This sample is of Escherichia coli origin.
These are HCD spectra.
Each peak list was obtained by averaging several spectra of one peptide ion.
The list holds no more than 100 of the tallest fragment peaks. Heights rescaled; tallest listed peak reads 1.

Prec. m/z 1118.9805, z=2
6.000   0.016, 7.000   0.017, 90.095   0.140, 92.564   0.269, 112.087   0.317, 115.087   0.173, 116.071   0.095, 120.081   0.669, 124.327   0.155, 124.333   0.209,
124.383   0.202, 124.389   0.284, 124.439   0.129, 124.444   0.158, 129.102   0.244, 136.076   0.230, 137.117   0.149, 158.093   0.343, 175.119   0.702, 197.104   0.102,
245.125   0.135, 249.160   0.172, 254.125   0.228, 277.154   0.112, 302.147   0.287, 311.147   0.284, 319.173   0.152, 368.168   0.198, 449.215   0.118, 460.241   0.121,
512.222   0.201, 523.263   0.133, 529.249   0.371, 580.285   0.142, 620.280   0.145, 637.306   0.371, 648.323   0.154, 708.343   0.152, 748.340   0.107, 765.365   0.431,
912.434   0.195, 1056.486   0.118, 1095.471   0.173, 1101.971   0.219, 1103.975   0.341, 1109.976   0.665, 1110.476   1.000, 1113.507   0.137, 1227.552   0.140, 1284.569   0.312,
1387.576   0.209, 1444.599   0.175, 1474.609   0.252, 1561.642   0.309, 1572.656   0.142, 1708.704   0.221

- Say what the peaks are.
  175.119 y1, 319.173 y3, 523.263 y5, 580.285 y6, 637.306 y7, 708.343 y8, 765.365 y9, 912.434 y10, 1056.486 y12, 1113.507 y13, 1227.552 y15, 1284.569 y16, 1387.576 y17, 1474.609 y18, 1561.642 y19, 1708.704 y20, 529.249 b7, 158.093 y1-NH3, 245.125 y2-NH3, 302.147 y3-NH3, 449.215 y4-NH3, 620.280 y7-NH3, 748.340 y9-NH3, 512.222 b7-NH3, 1109.976 p-H2O++, 1110.476 p-NH3++, 112.087 imm. R-NH3, 120.081 imm. F

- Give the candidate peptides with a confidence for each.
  {"SGGGGGRFSSCGGGGGSFGAGGGFGSR": 0.99}

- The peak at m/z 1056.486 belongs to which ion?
  Ion y12 is the peak at m/z 1056.486: the last 12 residues (GSFGAGGGFGSR), charge 1+.